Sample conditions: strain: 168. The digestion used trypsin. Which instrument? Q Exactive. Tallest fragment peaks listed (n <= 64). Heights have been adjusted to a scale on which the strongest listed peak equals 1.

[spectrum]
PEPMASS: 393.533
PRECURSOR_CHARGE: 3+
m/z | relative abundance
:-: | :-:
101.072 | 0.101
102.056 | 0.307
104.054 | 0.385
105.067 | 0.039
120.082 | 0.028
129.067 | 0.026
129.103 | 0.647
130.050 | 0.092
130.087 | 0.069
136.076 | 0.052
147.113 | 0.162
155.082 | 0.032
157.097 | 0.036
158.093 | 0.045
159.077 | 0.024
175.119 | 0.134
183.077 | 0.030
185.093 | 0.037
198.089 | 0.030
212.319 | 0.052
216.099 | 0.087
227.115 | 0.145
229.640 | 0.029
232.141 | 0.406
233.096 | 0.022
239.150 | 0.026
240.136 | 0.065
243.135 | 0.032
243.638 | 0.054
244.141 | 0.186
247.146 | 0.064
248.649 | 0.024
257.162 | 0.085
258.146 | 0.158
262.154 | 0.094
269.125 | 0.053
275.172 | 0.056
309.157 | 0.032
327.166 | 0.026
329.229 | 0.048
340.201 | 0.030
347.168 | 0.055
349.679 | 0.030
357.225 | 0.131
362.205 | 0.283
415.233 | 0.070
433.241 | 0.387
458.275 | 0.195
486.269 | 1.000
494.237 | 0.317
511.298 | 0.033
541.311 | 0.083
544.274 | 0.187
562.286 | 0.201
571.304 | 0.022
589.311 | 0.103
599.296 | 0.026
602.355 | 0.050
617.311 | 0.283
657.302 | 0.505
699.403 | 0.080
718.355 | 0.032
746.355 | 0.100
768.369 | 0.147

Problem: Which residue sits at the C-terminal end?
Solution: K, that is, lysine.

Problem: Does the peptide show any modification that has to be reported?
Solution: Nope.

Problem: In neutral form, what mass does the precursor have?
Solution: The value is 1177.577 Da, the product of (m/z − 1.00728) and 3.

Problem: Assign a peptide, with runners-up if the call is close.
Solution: SRLEMEASQK - 0.99

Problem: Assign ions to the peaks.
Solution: 486.269 (b4), 129.103 (y1-18), 433.241 (y4), 104.054 (M immonium), 102.056 (E immonium), 617.311 (b5), 362.205 (y3), 562.286 (y5), 458.275 (a4), 544.274 (y5-18), 244.141 (b2), 147.113 (y1), 258.146 (y2-17), 227.115 (b2-17), 357.225 (b3), 589.311 (a5), 101.072 (Q immonium), 746.355 (b6), 216.099 (internal SQ), 257.162 (y2-18), 415.233 (y4-18), 130.087 (y1-17), 275.172 (y2), 347.168 (y6(2+)), 243.638 (b4(2+)), 329.229 (a3), 309.157 (b5(2+)), 243.135 (internal LE), 718.355 (a6), 198.089 (internal SQ-18), 340.201 (b3-17), 599.296 (b5-18), 159.077 (internal AS)

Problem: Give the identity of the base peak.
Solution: The m/z 486.269 peak is b4, meaning the first 4 residues (SRLE), charge 1+.

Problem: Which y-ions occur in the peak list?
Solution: y1, y2, y3, y4, y5 and y6.

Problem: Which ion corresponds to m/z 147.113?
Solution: Ion: y1. m/z: 147.113. Corresponds to the last residue (K), charge 1+.

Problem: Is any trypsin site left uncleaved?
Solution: 1 missed, following R2.